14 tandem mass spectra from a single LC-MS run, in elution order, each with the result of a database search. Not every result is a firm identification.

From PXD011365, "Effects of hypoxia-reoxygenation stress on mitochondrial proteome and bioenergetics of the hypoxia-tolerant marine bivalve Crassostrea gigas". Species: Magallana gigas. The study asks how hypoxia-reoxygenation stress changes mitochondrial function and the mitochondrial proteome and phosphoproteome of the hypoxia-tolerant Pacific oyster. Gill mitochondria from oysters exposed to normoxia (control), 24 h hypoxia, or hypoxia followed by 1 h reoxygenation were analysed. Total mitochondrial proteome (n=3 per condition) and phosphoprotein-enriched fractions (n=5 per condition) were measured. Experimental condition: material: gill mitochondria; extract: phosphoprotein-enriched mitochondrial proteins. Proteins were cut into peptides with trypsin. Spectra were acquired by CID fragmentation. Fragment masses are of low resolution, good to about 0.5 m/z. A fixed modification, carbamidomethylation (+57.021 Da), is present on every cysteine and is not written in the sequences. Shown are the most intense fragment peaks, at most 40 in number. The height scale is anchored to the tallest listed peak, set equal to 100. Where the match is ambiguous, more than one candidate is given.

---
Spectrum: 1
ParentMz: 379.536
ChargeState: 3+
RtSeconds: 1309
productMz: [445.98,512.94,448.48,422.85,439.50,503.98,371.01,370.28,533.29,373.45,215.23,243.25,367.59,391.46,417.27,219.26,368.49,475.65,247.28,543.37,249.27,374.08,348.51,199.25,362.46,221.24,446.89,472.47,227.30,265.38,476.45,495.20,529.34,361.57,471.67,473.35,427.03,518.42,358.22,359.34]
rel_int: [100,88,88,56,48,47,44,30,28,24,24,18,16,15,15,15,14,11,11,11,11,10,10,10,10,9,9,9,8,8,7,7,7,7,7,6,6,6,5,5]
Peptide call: EENVKYNLK
Match confidence: tentative, 40%
Not ruled out: n/a
Fragment ions: 439.50 b7++

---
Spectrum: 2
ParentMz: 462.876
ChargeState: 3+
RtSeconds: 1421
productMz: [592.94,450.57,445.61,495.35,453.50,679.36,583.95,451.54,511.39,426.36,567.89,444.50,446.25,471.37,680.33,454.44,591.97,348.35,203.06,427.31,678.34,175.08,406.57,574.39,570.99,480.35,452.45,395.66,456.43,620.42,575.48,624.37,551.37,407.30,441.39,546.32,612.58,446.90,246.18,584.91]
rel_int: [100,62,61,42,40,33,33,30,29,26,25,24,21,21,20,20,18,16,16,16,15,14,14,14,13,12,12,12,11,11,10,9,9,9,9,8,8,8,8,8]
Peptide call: no confident match

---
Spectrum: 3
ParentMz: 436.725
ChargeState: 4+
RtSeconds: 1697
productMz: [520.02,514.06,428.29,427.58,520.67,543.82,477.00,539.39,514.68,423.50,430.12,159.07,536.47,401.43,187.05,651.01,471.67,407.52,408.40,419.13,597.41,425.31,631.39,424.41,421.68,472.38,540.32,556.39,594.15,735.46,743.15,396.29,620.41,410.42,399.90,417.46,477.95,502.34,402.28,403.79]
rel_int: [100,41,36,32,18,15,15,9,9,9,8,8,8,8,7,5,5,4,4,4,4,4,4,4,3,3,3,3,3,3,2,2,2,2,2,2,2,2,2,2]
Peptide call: unidentified

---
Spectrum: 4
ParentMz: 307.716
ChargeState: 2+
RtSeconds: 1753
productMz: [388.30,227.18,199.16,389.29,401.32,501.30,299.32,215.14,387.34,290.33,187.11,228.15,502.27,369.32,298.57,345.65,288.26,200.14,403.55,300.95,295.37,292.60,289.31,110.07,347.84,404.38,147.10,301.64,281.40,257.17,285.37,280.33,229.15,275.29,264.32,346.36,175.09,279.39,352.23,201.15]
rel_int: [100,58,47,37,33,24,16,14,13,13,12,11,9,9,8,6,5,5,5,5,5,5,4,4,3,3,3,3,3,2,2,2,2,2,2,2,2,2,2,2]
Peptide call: no reliable match

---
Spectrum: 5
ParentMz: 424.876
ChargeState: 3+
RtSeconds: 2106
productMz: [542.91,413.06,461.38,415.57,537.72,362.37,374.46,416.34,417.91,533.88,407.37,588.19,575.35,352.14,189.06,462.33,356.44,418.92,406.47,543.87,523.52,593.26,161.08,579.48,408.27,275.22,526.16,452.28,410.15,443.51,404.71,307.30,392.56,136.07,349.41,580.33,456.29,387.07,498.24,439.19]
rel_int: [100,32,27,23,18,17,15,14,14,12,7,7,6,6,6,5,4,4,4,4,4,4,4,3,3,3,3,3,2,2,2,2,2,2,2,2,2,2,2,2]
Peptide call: GMYSSPPIHGAR
Match confidence: doubtful, 35%
Not ruled out: GEYSTFSGVRLG (doubtful, 20%)
Another sequence also explains some of the peaks.
Fragment ions for the first candidate: 161.08 a2, 189.06 b2, 352.14 b3, 362.37 y10+++, 374.46 y7++, 417.91 y8++, 439.19 b4, 461.38 y9++, 526.16 b5, 533.88 y10-H2O++, 542.91 y10++

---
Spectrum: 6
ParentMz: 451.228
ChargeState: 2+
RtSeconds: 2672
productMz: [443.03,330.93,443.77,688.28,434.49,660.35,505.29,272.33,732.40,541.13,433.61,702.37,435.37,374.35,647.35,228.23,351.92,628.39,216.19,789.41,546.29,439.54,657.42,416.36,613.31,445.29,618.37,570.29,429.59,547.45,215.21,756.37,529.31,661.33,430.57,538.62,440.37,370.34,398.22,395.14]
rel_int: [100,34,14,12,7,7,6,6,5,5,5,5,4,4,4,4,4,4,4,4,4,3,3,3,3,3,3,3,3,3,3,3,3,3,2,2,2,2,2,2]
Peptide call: no reliable match

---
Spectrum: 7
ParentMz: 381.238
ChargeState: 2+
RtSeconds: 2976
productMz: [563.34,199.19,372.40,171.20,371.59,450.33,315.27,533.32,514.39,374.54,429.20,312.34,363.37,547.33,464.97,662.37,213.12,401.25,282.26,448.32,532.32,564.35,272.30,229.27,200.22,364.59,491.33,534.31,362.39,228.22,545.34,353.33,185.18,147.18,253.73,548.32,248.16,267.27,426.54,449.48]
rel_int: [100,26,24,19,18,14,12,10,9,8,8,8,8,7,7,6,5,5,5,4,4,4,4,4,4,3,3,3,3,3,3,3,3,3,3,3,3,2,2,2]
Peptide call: no peptide assigned

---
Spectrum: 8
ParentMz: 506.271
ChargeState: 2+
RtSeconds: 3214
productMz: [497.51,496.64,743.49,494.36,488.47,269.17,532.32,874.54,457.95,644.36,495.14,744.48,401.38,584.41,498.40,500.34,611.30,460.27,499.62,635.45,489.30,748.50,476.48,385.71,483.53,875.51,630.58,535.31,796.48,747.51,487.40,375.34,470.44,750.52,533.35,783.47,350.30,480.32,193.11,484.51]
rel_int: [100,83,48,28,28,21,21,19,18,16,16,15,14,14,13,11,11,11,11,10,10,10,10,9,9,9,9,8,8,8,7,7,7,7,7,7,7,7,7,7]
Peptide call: HMVQDILR
Match confidence: leaning, 70%
Not ruled out: n/a
Fragment ions: 269.17 b2, 350.30 b3-H2O, 401.38 y3, 497.51 parent-H2O++, 611.30 b5, 644.36 y5, 743.49 y6, 744.48 y6 isotope, 874.54 y7, 875.51 y7 isotope

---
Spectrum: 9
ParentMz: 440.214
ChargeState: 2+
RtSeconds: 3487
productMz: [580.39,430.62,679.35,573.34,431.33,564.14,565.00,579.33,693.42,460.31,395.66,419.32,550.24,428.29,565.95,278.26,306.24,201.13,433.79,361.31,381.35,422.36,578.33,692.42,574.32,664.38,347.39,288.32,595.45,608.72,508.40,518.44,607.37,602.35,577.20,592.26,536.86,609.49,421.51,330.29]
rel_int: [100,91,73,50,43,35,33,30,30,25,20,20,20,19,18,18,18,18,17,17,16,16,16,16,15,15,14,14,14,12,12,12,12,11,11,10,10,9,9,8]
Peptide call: no confident match

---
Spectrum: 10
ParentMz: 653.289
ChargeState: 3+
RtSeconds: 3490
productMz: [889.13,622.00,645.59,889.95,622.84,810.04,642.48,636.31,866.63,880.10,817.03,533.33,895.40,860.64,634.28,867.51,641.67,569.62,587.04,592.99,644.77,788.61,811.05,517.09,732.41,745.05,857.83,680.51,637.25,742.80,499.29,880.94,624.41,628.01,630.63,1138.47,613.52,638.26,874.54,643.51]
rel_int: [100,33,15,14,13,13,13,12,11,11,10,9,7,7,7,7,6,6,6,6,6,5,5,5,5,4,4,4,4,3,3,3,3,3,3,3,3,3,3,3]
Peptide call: no confident match

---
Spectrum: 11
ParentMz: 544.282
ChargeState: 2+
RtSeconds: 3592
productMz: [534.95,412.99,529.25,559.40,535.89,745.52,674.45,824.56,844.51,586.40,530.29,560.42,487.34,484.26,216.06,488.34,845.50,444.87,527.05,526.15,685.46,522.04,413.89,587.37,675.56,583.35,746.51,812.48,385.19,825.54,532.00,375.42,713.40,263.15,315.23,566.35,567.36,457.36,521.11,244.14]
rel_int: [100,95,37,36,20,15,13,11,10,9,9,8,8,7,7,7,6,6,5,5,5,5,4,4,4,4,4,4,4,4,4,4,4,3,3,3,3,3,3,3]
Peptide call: no confident match

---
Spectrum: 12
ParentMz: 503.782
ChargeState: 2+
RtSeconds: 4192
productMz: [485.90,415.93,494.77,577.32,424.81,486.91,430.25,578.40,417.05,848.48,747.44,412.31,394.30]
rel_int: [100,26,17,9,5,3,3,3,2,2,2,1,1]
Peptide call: ASTGLPSFVK
Match confidence: fairly confident, 90%
Not ruled out: n/a
Fragment ions: 412.31 b5-H2O, 415.93 y8-H2O++, 424.81 y8++, 430.25 b5, 494.77 parent-H2O++, 577.32 y5, 578.40 y5 isotope, 747.44 y7, 848.48 y8

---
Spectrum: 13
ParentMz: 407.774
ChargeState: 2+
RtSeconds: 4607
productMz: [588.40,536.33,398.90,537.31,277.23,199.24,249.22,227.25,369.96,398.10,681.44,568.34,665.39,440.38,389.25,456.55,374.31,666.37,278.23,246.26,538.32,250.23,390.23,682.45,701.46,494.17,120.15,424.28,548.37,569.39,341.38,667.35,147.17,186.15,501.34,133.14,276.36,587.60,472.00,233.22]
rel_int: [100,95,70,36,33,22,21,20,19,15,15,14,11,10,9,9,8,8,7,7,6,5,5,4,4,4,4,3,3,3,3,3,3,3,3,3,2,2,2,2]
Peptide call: ILVDKVK
Match confidence: leaning, 75%
Not ruled out: n/a
Fragment ions: 147.17 y1, 199.24 a2, 227.25 b2, 246.26 y2, 374.31 y3, 398.90 parent-H2O++, 569.39 b5, 588.40 y5, 701.46 y6

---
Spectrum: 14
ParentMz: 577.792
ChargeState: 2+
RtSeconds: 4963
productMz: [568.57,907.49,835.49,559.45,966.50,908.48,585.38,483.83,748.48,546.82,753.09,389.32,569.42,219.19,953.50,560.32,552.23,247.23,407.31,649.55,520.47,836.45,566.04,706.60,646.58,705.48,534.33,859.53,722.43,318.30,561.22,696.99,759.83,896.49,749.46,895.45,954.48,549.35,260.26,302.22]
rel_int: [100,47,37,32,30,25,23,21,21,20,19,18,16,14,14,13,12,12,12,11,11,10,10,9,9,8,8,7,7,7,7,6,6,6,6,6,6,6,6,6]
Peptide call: TSMSYPLDLK
Match confidence: fairly confident, 95%
Not ruled out: n/a
Fragment ions: 260.26 y2, 302.22 b3-H2O, 389.32 b4-H2O, 407.31 b4, 483.83 y8++, 552.23 b5-H2O, 568.57 parent-H2O++, 585.38 y5, 748.48 y6, 749.46 y6 isotope, 835.49 y7, 836.45 y7 isotope, 895.45 b8, 966.50 y8